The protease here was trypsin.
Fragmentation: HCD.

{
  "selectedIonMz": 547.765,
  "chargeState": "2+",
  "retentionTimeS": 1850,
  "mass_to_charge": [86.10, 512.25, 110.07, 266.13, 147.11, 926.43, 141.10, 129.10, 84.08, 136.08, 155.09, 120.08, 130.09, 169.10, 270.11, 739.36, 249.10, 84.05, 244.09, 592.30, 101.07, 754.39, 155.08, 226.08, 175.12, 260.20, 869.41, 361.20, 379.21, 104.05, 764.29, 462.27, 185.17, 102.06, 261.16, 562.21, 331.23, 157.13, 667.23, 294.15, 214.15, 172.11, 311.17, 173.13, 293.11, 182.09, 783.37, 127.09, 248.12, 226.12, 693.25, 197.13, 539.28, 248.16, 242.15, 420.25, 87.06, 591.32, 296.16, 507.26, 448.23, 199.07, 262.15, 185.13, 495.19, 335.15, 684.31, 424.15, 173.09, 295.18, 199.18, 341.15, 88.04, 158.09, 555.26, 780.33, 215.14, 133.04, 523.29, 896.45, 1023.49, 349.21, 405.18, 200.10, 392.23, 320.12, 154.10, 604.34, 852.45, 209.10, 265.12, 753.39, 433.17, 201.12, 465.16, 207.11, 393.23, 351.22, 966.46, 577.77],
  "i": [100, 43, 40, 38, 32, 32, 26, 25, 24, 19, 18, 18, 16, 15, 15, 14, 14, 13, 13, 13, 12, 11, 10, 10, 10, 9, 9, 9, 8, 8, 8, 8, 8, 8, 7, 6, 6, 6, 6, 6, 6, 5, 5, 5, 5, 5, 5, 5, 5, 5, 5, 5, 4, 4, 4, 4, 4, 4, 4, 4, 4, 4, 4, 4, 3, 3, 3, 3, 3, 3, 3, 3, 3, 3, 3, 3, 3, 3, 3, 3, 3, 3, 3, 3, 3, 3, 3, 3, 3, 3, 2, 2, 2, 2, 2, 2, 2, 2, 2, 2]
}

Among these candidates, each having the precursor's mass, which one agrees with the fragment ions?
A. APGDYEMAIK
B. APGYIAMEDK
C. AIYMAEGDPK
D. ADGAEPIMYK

A fits best. In terms of matched b and y ions, the counts are 15 for A, 7 for B, 4 for C and 4 for D.

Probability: 99%
Fragment matches: imm E-H2O at 84.05, imm K-NH3 at 84.08, imm L/I at 86.10, imm D at 88.04, imm E at 102.06, imm M at 104.05, int(PG-CO) at 127.09, y1-H2O+ at 129.10, y1-NH3+ at 130.09, imm Y at 136.08, a2+ at 141.10, y1+ at 147.11, int(PG) at 155.08, int(AI-CO) at 157.13, b2+ at 169.10, int(AI) at 185.13, b3+ at 226.12, y2+ at 260.20, int(YE-CO) at 265.12, int(PGD) at 270.11, int(YE) at 293.11, y5++ at 296.16, y3+ at 331.23, b4+ at 341.15, int(YEM) at 424.15, int(PGDY) at 433.17, y4+ at 462.27, int(GDYE) at 465.16, int(YEMA) at 495.19, y9++ at 512.25, int(PGDYE) at 562.21, y5+ at 591.32, int(PGDYEM) at 693.25, y6+ at 754.39, b7+ at 764.29, y7+ at 869.41, y8+ at 926.43, y9+ at 1023.49